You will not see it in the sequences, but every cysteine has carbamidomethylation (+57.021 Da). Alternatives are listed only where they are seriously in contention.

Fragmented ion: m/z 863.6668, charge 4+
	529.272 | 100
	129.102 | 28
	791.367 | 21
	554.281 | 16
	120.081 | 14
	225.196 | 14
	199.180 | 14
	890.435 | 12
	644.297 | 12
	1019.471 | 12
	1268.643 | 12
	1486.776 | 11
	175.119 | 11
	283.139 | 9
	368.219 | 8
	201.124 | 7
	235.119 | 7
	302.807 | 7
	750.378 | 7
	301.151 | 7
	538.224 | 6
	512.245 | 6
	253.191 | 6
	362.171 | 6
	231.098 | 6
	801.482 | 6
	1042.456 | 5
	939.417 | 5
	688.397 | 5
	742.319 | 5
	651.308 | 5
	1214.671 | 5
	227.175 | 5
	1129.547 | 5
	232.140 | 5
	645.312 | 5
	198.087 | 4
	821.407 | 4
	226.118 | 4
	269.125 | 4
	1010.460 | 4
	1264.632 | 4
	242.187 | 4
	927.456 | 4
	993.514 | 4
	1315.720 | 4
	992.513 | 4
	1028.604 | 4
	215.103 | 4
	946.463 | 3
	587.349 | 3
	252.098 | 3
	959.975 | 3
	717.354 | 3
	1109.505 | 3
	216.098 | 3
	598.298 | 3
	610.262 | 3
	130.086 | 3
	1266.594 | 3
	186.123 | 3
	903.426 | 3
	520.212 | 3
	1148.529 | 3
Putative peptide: IIN(deam)GKPEASELDPHTSDLVANTEEVFDPQER
Estimated probability: 75%
Could also be: none close
Assignments: 175.12 = y1 | 529.27 = y4 | 644.30 = y5 | 791.37 = y6 | 890.44 = y7 | 1019.47 = y8 | 1148.53 = y9 | 227.18 = b2 | 1268.64 = b12 | 903.43 = b17(2+) | 959.98 = b18(2+) | 512.25 = y4-NH3 | 199.18 = a2 | 186.12 = internal GK | 198.09 = internal NT-H2O | 216.10 = internal NT | 226.12 = internal PQ | 231.10 = internal TE | 235.12 = internal PH | 301.15 = internal N(deam)GK | 362.17 = internal VFD | 538.22 = internal PHTSD | 651.31 = internal PHTSDL | 120.08 = imm(F)

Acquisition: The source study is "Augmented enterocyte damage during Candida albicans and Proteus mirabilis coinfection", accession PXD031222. Species in the dataset: Candida albicans and Proteus mirabilis HI4320. The sample: strain: HI4320; medium: KBM cell culture medium; treatment: none (unconditioned medium); time: 5 h. Proteins were proteolysed with trypsin. The experiment used Q Exactive HF as its mass spectrometer.